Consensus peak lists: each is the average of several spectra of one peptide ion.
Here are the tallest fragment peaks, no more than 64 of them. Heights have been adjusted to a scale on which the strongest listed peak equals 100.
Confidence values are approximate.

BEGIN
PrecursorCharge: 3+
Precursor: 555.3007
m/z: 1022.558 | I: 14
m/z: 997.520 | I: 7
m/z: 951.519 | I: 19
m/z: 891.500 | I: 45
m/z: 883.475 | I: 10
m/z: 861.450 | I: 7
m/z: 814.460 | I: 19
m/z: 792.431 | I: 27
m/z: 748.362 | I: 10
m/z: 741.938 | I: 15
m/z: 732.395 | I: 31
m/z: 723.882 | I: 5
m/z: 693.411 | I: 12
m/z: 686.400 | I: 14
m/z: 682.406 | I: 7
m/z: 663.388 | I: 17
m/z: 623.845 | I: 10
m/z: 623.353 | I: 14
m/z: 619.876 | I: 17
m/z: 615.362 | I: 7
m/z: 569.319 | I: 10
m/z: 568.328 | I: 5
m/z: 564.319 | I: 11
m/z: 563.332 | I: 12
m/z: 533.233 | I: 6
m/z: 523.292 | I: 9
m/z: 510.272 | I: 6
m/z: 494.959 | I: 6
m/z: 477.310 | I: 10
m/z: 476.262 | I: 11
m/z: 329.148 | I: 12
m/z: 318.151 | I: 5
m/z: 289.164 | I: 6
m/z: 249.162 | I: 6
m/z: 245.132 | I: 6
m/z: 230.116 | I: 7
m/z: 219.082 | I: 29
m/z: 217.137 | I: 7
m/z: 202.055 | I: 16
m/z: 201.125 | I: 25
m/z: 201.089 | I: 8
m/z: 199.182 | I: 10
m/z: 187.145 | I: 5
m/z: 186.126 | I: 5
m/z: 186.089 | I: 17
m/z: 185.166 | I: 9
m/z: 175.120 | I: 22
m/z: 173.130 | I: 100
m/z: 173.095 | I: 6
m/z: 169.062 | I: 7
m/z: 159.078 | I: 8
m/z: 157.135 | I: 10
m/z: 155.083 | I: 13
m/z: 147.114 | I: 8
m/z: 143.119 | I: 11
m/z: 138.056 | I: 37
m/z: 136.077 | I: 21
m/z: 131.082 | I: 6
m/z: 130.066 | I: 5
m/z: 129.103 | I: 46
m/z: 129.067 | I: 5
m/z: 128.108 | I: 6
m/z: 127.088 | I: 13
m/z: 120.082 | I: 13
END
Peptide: SIAEQLAHQANLVNR
Estimated confidence: 99%
Modifications: none; Bond coverage: 9 of 14; Source protein: Protein YhcC (yhcC, P0ADW6); Taxon: Escherichia coli
Ion assignments: {"173.130": "a2", "175.120": "y1", "201.125": "b2", "289.164": "y2", "329.148": "internal AEQ", "476.262": "y8++", "568.328": "y10++", "615.362": "y5", "623.845": "y11-NH3++", "686.400": "y6", "723.882": "y13-NH3++", "732.395": "y13++", "814.460": "y7", "951.519": "y8", "1022.558": "y9"}

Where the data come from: The sample was obtained from Escherichia coli. The technique used to fragment the peptides was HCD.